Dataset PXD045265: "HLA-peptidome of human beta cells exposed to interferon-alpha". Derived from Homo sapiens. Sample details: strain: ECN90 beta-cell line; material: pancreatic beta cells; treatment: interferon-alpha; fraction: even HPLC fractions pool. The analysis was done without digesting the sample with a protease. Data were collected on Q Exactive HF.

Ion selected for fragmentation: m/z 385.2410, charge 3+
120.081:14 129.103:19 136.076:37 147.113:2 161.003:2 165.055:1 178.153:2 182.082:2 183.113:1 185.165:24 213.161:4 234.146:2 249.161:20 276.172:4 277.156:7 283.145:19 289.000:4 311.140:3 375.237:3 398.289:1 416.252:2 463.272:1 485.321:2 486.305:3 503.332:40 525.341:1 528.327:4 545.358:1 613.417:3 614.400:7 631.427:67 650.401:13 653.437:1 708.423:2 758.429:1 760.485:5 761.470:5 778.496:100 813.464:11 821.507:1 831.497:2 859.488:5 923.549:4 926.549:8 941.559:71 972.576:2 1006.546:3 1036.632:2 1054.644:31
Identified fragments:
| m/z | ion |
|---|---|
| 147.113 | y1 +K |
| 234.146 | y2 +S |
| 503.332 | y4 +LR |
| 631.427 | y5 +K |
| 778.496 | y6 +F |
| 941.559 | y7 +Y |
| 1054.644 | y8 +L |
| 213.161 | b2 +VL |
| 129.103 | y1-H2O |
| 485.321 | y4-H2O |
| 486.305 | y4-NH3 |
| 613.417 | y5-H2O |
| 614.400 | y5-NH3 |
| 760.485 | y6-H2O |
| 761.470 | y6-NH3 |
| 923.549 | y7-H2O |
| 1036.632 | y8-H2O |
| 185.165 | a2 |
| 249.161 | int. LY-CO |
| 276.172 | int. FK |
| 277.156 | int. LY |
| 283.145 | int. YF-CO |
| 311.140 | int. YF |
| 398.289 | int. KLR |
| 545.358 | int. FKLR |
| 120.081 | imm F |
| 136.076 | imm Y |
Candidate sequences:
#1 VLYFKLRSK - 99%
Modified residues: none
Elemental formula: C56H92N14O12
Explained intensity: 87%
Source protein: ATP synthase F(0) complex subunit k, mitochondrial (ATP5MK, Q96IX5)
Residues: 42-50